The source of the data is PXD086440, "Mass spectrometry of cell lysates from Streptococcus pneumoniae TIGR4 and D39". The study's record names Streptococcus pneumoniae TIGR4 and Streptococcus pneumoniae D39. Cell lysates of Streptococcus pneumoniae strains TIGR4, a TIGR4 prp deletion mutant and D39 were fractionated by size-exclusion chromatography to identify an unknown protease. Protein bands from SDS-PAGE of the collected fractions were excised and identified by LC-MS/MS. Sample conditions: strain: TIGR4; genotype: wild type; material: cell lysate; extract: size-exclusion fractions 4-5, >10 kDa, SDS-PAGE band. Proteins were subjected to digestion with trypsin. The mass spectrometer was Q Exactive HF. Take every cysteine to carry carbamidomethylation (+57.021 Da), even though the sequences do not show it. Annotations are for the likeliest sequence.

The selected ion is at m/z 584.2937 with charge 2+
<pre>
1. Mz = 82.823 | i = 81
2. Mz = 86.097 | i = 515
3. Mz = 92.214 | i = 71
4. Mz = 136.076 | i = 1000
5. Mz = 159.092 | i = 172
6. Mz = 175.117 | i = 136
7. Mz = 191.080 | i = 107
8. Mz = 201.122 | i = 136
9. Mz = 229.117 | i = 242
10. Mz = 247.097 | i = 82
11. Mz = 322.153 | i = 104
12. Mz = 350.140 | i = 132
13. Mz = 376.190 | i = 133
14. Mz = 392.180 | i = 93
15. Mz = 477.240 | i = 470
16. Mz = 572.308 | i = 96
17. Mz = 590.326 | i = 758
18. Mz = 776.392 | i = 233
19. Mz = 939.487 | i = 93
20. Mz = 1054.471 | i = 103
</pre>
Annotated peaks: 175.117 is y1 | 376.190 is y3 | 477.240 is y4 | 590.326 is y5 | 776.392 is y6 | 939.487 is y7 | 229.117 is b2 | 392.180 is b3 | 572.308 is y5-H2O | 201.122 is a2 | 86.097 is imm. L/I | 136.076 is imm. Y | 159.092 is imm. W
Ranking:
1. IDYWLTSNR - 99%
Mods: none
Formula: C53H78N14O16
Precursor mass error: +0.7 ppm
Matched intensity: 86%
Protein match: Exodeoxyribonuclease (exoA, P0A2X3)
Organism: Streptococcus pneumoniae
Observed mass: 1166.573 Da
Residues the ladder does not order: I1-D2, S7-N8